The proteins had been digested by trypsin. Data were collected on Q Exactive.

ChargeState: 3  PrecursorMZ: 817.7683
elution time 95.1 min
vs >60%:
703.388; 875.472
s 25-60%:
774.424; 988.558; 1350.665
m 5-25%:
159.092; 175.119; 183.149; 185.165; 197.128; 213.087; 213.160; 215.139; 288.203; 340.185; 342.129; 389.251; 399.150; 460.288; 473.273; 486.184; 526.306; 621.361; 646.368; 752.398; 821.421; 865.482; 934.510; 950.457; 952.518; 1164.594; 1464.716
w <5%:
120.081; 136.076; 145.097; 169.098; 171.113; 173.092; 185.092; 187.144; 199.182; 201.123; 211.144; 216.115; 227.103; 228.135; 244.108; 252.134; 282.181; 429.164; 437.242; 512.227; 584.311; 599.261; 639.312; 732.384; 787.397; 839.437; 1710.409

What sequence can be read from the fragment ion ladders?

The precursor's neutral mass is 2450.283 Da, given m/z 817.7683 and charge 3+.

Here is the y series, read from the C-terminus and starting from water plus a proton (19.018):
y1 175.119: +156.101 = R
y2 288.203: +113.084 = L/I
y3 389.251: +101.048 = T
y4 460.288: +71.037 = A
y5 646.368: +186.080 = W
y6 703.388: +57.020 = G
y7 774.424: +71.036 = A
y8 875.472: +101.048 = T
y9 988.558: +113.086 = L/I
Last y ion to MH+: 1462.73 = a stretch of undetermined residues

In the b series, reading runs from the N-terminus and begins at a proton (1.007):
b2 211.144: +210.137 = a mass that would fit L/I + P
b3 340.185: +129.041 = E
b4 437.242: +97.057 = P
b6 621.361: +184.119 = a mass that would fit A + L/I
b7 752.398: +131.037 = M
b8 865.482: +113.084 = L/I
b9 952.518: +87.036 = S
b11 1164.594: +212.076 = a mass that would fit D + P
b ion 1350.665: +186.071 = a mass that would fit W, or A + D, or E + G

The complement of y 988.558 lies 113.07 from b 1350.665: L/I

Reading, N- to C-terminus: [gap 210.137]EP[gap 184.119]MLS[gap 212.076][gap 186.071]LLTAGWATLR (unresolved stretches are given as masses). Mass does not tell L from I, so L stands for either.

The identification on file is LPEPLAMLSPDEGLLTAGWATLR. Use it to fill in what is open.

- LP: calculated 210.137, observed 210.137
- LA: calculated 184.121, observed 184.119
- PD: calculated 212.080, observed 212.076
- EG: calculated 186.064, observed 186.071
The peptide's calculated mass is 2450.288 Da.

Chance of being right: 99%
Peak identities: 703.388 [y6], 875.472 [y8], 774.424 [y7], 988.558 [y9], 1350.665 [b13], 865.482 [b8], 646.368 [y5], 752.398 [b7], 175.119 [y1], 399.150 [PDEG internal], 342.129 [PDE internal], 621.361 [b6], 460.288 [y4], 389.251 [y3], 952.518 [b9], 213.087 [PD internal], 197.128 [LT-H2O internal], 934.510 [b9-H2O], 183.149 [a2], 1164.594 [b11], 215.139 [LT internal], 526.306 [PLAML internal], 159.092 [W immonium], 340.185 [b3], 288.203 [y2], 227.103 [PE internal], 639.312 [PEPLAM internal], 211.144 [b2], 282.181 [PLA internal], 437.242 [b4], 512.227 [PDEGL internal], 429.164 [SPDE internal], 201.123 [LS internal], 187.144 [LT-CO internal], 244.108 [GW internal], 185.092 [SP internal], 216.115 [GW-CO internal], 173.092 [TA internal], 145.097 [TA-CO internal], 171.113 [GL internal]